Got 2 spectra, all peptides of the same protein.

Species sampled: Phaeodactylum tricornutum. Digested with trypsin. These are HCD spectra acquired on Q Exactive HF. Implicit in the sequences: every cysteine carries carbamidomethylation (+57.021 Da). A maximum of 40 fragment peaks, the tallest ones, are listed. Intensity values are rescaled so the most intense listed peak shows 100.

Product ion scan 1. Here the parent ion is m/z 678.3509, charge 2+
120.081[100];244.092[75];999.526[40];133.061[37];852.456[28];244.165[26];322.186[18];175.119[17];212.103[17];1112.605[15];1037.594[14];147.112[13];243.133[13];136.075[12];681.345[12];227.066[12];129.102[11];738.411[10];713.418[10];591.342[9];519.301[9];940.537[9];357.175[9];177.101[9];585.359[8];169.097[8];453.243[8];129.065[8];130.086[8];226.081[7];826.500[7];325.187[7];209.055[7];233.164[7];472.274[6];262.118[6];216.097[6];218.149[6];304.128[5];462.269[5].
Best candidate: DQIFNFTTTLR, high
Ion assignments:
120.081[100] [imm. F];244.092[75] [b2];999.526[40] [y8];133.061[37] [unknown];852.456[28] [y7];244.165[26] [unknown];322.186[18] [unknown];175.119[17] [y1];212.103[17] [unknown];1112.605[15] [y9];1037.594[14] [unknown];147.112[13] [unknown];243.133[13] [unknown];136.075[12] [unknown];681.345[12] [unknown];227.066[12] [b2-NH3];129.102[11] [unknown];738.411[10] [y6];713.418[10] [unknown];591.342[9] [y5];519.301[9] [unknown];940.537[9] [unknown];357.175[9] [b3];177.101[9] [unknown];585.359[8] [unknown];169.097[8] [unknown];453.243[8] [unknown];129.065[8] [unknown];130.086[8] [unknown];226.081[7] [b2-H2O];826.500[7] [unknown];325.187[7] [unknown];209.055[7] [unknown];233.164[7] [unknown];472.274[6] [unknown];262.118[6] [int. FN];216.097[6] [a2];218.149[6] [unknown];304.128[5] [unknown];462.269[5] [unknown].

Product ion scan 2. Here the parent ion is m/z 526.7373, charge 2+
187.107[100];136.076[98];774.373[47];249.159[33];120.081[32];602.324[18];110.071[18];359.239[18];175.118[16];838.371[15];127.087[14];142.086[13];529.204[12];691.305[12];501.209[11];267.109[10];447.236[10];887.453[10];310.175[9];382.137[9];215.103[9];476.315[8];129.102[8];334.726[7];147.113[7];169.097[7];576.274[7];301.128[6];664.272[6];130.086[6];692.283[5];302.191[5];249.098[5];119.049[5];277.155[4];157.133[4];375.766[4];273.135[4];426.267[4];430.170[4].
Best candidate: DVFDEHYK, high
Ion assignments:
187.107[100] [a2];136.076[98] [imm. Y];774.373[47] [unknown];249.159[33] [unknown];120.081[32] [imm. F];602.324[18] [unknown];110.071[18] [imm. H];359.239[18] [unknown];175.118[16] [unknown];838.371[15] [y6];127.087[14] [unknown];142.086[13] [unknown];529.204[12] [int. FDEH];691.305[12] [y5];501.209[11] [unknown];267.109[10] [int. EH];447.236[10] [y3];887.453[10] [unknown];310.175[9] [y2];382.137[9] [int. DEH];215.103[9] [b2];476.315[8] [unknown];129.102[8] [y1-H2O];334.726[7] [unknown];147.113[7] [y1];169.097[7] [unknown];576.274[7] [y4];301.128[6] [int. HY];664.272[6] [unknown];130.086[6] [y1-NH3];692.283[5] [unknown];302.191[5] [unknown];249.098[5] [int. EH-H2O];119.049[5] [unknown];277.155[4] [unknown];157.133[4] [unknown];375.766[4] [unknown];273.135[4] [int. HY-CO];426.267[4] [unknown];430.170[4] [int. EHY].
Apparently also in the isolation window: YLGDQDAIR, 2+, precursor 525.76. Ions: y1 175.118, b2 277.155, y3 359.239, y5 602.324, b6 692.283, y7 774.373, y8 887.453

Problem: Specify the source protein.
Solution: Isocitrate dehydrogenase [NAD(+)] 1, mitochondrial (IDH1, B7G620).

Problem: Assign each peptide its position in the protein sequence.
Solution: DVFDEHYK (282-289), DQIFNFTTTLR (425-435).

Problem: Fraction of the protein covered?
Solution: The protein has 548 residues and they cover 19 of them (3%).